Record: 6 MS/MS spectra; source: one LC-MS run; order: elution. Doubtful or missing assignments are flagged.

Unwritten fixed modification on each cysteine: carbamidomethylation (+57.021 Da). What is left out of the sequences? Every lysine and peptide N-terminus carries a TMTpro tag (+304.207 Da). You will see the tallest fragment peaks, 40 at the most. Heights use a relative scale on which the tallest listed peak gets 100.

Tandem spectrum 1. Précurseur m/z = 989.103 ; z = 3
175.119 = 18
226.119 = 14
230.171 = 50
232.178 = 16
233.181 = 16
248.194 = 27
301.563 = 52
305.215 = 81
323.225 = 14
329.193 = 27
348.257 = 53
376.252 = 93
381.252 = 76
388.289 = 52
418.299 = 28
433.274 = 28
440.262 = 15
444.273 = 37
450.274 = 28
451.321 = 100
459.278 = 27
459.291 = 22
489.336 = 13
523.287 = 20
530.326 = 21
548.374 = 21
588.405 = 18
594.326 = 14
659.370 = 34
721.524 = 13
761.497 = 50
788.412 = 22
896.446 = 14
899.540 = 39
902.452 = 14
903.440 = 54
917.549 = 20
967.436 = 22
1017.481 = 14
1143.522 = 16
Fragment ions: y1+ +K (451.321); y4+ +PGR (761.497); y4++ (381.252); b1+ +A (376.252); b2+ +M(+15.99) (523.287); b3+ +A (594.326); b6+ +EED (967.436); y6-H3PO4+ (917.549); y6-H3PO4++ (459.278); b2-CH4SO+ (459.291); b3-CH4SO+ (530.326); b4-CH4SO+ (659.370); b5-CH4SO+ (788.412); b6-CH4SO+ (903.440); b7-CH4SO+ (1017.481); a1+ (348.257); whole tag (305.215)
Proposed peptide: AM(+15.99)AEEDNGS(+79.97)IGEETDSS(+79.97)PGRK via the M+1 peak
Conf.: 0.45
Close rivals: AM(+15.99)AEEDNGSIGEET(+79.97)DSS(+79.97)PGRK via the M+1 peak (prob. 0.25); AM(+15.99)AEEDNGS(+79.97)IGEETDS(+79.97)SPGRK via the M+1 peak (prob. 0.05)

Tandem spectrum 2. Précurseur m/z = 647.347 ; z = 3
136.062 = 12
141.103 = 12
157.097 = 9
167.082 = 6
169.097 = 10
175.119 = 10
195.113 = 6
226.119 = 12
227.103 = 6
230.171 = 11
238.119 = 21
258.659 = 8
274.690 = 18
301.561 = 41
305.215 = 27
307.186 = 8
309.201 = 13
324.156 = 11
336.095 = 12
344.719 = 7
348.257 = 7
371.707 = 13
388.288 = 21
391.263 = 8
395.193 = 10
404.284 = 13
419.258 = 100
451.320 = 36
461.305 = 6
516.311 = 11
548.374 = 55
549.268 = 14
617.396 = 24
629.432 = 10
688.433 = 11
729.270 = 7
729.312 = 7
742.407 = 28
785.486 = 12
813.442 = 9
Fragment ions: y1+ +K (451.320); y2+ +P (548.374); y2++ (274.690); b1+ +N (419.258); b2+ +P (516.311); b4+ +PE (742.407); b5+ +A (813.442); y3-H3PO4+ (617.396); y3-H3PO4++ (309.201); y4-H3PO4+ (688.433); y4-H3PO4++ (344.719); y5-H3PO4+ (785.486); a1+ (391.263); AP-CO internal (141.103); AP internal (169.097); PP internal (195.113); PE internal (227.103); PPE internal (324.156); PAS(+79.97) internal (336.095); PPEA internal (395.193); whole tag (305.215)
Proposed peptide: NPPEAATAPAS(+79.97)PK via the M+1 peak
Conf.: 0.90
PTMs: phosphorylation on S11 | Molecular formula: C70[13C]14H138N17[15N]4O28P | Order taken from the database: P3-E4, A6-S11

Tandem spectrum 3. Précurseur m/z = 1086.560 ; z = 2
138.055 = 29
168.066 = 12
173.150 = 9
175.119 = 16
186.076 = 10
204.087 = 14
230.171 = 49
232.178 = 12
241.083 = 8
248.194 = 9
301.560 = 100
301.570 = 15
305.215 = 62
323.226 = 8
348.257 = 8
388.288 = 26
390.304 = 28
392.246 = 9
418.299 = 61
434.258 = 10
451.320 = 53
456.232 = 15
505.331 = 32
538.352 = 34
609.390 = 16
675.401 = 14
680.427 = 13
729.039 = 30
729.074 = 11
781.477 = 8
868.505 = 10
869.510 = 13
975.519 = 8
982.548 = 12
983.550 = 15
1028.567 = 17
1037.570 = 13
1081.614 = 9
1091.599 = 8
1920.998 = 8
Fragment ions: y1+ +K (451.320); y2+ +S (538.352); y3+ +A (609.390); y4+ +A (680.427); y5+ +T (781.477); y6+ +S (868.505); y7+ +N (982.548); y8+ +V (1081.614); b1+ +L (418.299); b2+ +S (505.331); b4-H3PO4+ (675.401); b8-H3PO4+ (1091.599); a1+ (390.304); whole tag (305.215); y6+ isotope (869.510); y7+ isotope (983.550)
Proposed peptide: LSTS(+79.97)SETVNSTAASK via the M+1 peak
Conf.: 0.40
Close rivals: LSTSS(+79.97)ETVNSTAASK via the M+1 peak (prob. 0.30); LST(+79.97)SSETVNSTAASK via the M+1 peak (prob. 0.20); LSTSSET(+79.97)VNSTAASK via the M+1 peak (prob. 0.05)

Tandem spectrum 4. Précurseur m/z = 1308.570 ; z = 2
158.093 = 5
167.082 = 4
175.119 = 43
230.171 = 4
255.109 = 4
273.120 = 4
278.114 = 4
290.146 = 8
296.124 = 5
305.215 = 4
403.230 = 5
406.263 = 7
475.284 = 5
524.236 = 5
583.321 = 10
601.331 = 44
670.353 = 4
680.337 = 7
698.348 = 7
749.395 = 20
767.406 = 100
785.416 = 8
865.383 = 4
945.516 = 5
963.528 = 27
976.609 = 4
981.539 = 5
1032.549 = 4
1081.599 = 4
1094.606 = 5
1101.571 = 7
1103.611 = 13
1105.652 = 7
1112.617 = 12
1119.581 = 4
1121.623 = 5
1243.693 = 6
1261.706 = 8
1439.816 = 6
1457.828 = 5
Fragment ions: y1+ +R (175.119); y2+ +D (290.146); y3+ +L (403.230); y5+ +PT (601.331); y7+ +PS(+79.97) (865.383); b1+ +T (406.263); y1-NH3+ (158.093); y2-NH3+ (273.120); y5-H2O+ (583.321); y6-H3PO4+ (670.353); y7-H3PO4+ (767.406); y9-H3PO4+ (963.528); b2-H3PO4+ (475.284); whole tag (305.215)
Proposed peptide: TS(+79.97)S(+79.97)KESS(+79.97)PVPS(+79.97)PTLDR
Conf.: 0.40
Close rivals: TS(+79.97)SKES(+79.97)S(+79.97)PVPS(+79.97)PTLDR (prob. 0.35); TSS(+79.97)KES(+79.97)S(+79.97)PVPS(+79.97)PTLDR (prob. 0.15); TS(+79.97)S(+79.97)KES(+79.97)SPVPS(+79.97)PTLDR (prob. 0.05)

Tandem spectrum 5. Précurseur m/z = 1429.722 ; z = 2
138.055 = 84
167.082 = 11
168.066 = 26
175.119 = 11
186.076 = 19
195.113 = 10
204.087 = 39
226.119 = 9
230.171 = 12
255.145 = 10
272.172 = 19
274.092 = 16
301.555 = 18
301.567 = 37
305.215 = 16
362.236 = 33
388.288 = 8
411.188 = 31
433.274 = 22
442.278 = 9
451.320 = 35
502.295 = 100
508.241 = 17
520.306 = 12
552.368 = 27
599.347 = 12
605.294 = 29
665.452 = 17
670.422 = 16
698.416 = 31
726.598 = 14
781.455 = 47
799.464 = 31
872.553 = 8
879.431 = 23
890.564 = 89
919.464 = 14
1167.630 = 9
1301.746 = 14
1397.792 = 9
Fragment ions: y1+ +K (451.320); y2+ +T (552.368); y3+ +L (665.452); y5+ +PQ (890.564); y10+ (1397.792); b1+ +G (362.236); b2+ +A (433.274); y5-H2O+ (872.553); b3-H3PO4+ (502.295); b4-H3PO4+ (599.347); b5-H3PO4+ (698.416); b6-H3PO4+ (799.464); b6-H2O+ (879.431); PP internal (195.113); PQ internal (226.119); PPTD internal (411.188); PPPTD internal (508.241); PPPPTD internal (605.294); whole tag (305.215)
Proposed peptide: GAS(+79.97)PVTPSTT(+79.97)PPPPTDPQLTK via the M+1 peak
Conf.: 0.55
Close rivals: GAS(+79.97)PVTPS(+79.97)TTPPPPTDPQLTK via the M+1 peak (prob. 0.15); GAS(+79.97)PVTPST(+79.97)TPPPPTDPQLTK via the M+1 peak (prob. 0.15); GAS(+79.97)PVT(+79.97)PSTTPPPPTDPQLTK via the M+1 peak (prob. 0.05)

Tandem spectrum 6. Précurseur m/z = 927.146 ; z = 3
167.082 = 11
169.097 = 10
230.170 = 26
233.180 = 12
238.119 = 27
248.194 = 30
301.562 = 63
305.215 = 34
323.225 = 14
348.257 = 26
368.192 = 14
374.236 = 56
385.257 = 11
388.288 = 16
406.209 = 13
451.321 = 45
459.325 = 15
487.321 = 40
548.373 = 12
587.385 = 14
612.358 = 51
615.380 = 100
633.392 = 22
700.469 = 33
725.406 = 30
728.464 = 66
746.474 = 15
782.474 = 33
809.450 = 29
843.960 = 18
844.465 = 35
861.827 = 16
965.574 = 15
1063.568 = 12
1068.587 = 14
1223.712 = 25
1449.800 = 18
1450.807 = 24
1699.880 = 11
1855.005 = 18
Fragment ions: y1+ +K (451.321); y4+ +PAY (782.474); y8+ (1223.712); y8++ (612.358); y10+ +PE (1449.800); y10++ (725.406); y12++ +PA (809.450); y13-H3PO4++ (843.960); y15-H3PO4+ (1855.005); b2-H3PO4+ (487.321); b3-H3PO4+ (615.380); b4-H3PO4+ (728.464); PA internal (169.097); whole tag (305.215); y13-H3PO4++ isotope (844.465); y10+ isotope (1450.807)
Proposed peptide: S(+79.97)LQLPAS(+79.97)PAPEPSTRPAYK via the M+1 peak
Conf.: 0.99
PTMs: phosphorylation on S1 and phosphorylation on S7 | Molecular formula: C106[13C]14H196N26[15N]4O40P2 | Order taken from the database: S1-S7, P8-A9, P10-E11, P12-R15, P16-Y18

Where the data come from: The sample was taken from Mus musculus. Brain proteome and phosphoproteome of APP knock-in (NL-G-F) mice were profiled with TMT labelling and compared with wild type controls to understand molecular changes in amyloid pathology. The digesting enzyme was trypsin. The instrument was Q Exactive HF, and the fragmentation method was HCD.